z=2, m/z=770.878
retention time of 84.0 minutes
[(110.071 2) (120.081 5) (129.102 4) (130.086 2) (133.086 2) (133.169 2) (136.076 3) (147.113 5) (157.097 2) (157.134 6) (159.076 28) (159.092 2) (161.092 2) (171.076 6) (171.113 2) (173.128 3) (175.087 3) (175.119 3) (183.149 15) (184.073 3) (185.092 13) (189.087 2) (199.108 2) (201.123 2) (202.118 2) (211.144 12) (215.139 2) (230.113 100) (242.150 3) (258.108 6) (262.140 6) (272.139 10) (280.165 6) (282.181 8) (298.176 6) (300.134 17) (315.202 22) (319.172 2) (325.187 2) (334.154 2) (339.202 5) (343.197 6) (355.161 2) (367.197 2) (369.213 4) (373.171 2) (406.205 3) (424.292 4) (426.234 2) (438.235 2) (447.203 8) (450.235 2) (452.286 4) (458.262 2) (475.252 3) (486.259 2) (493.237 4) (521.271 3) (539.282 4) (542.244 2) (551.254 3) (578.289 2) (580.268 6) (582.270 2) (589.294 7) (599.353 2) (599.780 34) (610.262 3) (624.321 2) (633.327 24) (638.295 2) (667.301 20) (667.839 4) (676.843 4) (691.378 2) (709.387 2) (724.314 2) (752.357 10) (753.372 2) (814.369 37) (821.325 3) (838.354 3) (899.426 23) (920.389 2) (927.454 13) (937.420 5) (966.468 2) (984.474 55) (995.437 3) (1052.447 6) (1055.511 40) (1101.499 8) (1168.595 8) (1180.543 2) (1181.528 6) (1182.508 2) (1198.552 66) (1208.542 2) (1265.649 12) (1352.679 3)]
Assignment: TSSPLAGLFSSSSSGR 90%
Chemical formula: C64H105N19O25
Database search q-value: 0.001
Fragment annotation: 984.47 (y10), 1055.51 (y11), 814.37 (y8), 633.33 (y13 2+), 667.30 (y7), 927.45 (y9), 1265.65 (y13), 282.18 (PLA internal), 1168.60 (y12), 580.27 (y6), 298.18 (SPL internal), 258.11 (b3-H2O), 280.17 (SPL-H2O internal), 171.08 (b2-H2O), 120.08 (Imm-F), 339.20 (PLAG internal), 539.28 (b6-H2O), 452.29 (PLAGL internal), 369.21 (SPLA internal), 667.84 (y14-H2O 2+), 676.84 (y14 2+), 493.24 (y5), 175.12 (y1), 1352.68 (y14), 242.15 (LAG internal), 406.21 (y4), 373.17 (b4), 189.09 (b2), 486.26 (b5), 599.35 (PLAGLF internal), 161.09 (a2), 624.32 (y13-H2O 2+), 355.16 (b4-H2O), 709.39 (b8-H2O), 966.47 (y10-H2O), 458.26 (a5), 319.17 (y3)

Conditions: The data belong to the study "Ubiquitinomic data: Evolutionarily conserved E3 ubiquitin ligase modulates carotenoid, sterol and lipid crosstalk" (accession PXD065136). The material is from Phaffia rhodozyma. Sample details: strain: CBS 6938; material: cells; time: 12 h culture; extract: K-ε-GG ubiquitin remnant peptide enrichment. Enzyme used for proteolysis: trypsin. Mass spectrometer Q Exactive HF-X, fragmentation HCD.